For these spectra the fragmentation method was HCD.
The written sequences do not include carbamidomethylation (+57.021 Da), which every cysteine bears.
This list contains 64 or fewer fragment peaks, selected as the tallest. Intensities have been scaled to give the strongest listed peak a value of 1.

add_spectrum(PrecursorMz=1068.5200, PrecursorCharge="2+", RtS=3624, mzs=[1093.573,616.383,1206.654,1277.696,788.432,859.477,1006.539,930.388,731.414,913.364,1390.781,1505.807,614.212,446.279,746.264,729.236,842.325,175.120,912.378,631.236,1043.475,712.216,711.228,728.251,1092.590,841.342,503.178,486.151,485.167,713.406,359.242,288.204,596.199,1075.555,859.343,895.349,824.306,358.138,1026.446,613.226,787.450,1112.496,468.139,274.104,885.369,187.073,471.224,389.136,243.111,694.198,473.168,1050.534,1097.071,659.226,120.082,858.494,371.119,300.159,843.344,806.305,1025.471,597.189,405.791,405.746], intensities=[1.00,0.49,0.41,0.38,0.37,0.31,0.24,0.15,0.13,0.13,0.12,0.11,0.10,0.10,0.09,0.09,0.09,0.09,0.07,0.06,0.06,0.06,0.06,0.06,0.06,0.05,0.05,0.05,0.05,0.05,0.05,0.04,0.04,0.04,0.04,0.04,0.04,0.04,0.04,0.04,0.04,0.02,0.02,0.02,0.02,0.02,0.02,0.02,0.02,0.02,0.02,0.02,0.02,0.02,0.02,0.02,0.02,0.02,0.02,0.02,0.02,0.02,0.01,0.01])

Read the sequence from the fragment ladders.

The neutral mass of the precursor (m/z 1068.5200, 2+) is 2135.025 Da.

y ions, from the C-terminus, starting at water plus a proton (19.018):
y1 175.120: +156.102 = R
y2 288.204: +113.084 = L/I
y3 359.242: +71.038 = A
y4 446.279: +87.037 = S
y6 616.383: +170.104 = possibly A + V, or G + L/I (order not shown)
y7 731.414: +115.031 = perhaps D
y8 788.432: +57.018 = G
y9 859.477: +71.045 = A
y10 1006.539: +147.062 = F
y11 1093.573: +87.034 = S
y12 1206.654: +113.081 = L/I
y13 1277.696: +71.042 = A
y14 1390.781: +113.085 = L/I
y15 1505.807: +115.026 = D
MH+ minus the last y ion: 630.23 = a gap that this step does not resolve

Beginning at a proton (1.007), read the b ions from the N-terminus:
b? 274.104: +273.097 = possibly C(+57.02) + L/I, or S + W (order not shown)
b? 389.136: +115.032 = D
b? 503.178: +114.042 = N
b? 631.236: +128.058 = Q
b? 746.264: +115.028 = D
b? 859.343: +113.079 = L/I
b? 930.388: +71.045 = A
b? 1043.475: +113.087 = L/I

The steps fix [gap 273.097]DNQDLALSFAG[gap 115.031][gap 170.104]SALR, where a mass stands for residues that they leave open. Leu and Ile weigh the same, so both are written L.

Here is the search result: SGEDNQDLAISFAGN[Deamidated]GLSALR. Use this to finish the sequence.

SGE accounts for the 273.097 gap (calc. 273.096).
N[Deamidated] accounts for the 115.031 gap (calc. 115.027).
GL accounts for the 170.104 gap (calc. 170.106).
Calculated mass 2135.013 Da; observed 2135.025 Da.

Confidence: high
What each peak is: 120.08 imm(F), 175.12 y1, 187.07 int(GE), 243.11 int(NQ), 274.10 b3, 288.20 y2, 300.16 int(DLA), 358.14 int(DNQ), 359.24 y3, 371.12 b4-H2O, 389.14 b4, 446.28 y4, 471.22 int(NQDL), 473.17 int(DNQD), 485.17 b5-H2O, 486.15 b5-NH3, 503.18 b5, 613.23 b6-H2O, 614.21 b6-NH3, 616.38 y6, 631.24 b6, 713.41 y7-H2O, 728.25 b7-H2O, 729.24 b7-NH3, 731.41 y7, 746.26 b7, 788.43 y8, 841.34 b8-H2O, 842.33 b8-NH3, 859.34 b8, 859.48 y9, 912.38 b9-H2O, 913.36 b9-NH3, 930.39 b9, 1006.54 y10, 1025.47 b10-H2O, 1026.45 b10-NH3, 1043.48 b10, 1075.56 y11-H2O, 1093.57 y11, 1112.50 b11-H2O, 1206.65 y12, 1277.70 y13, 1390.78 y14, 1505.81 y15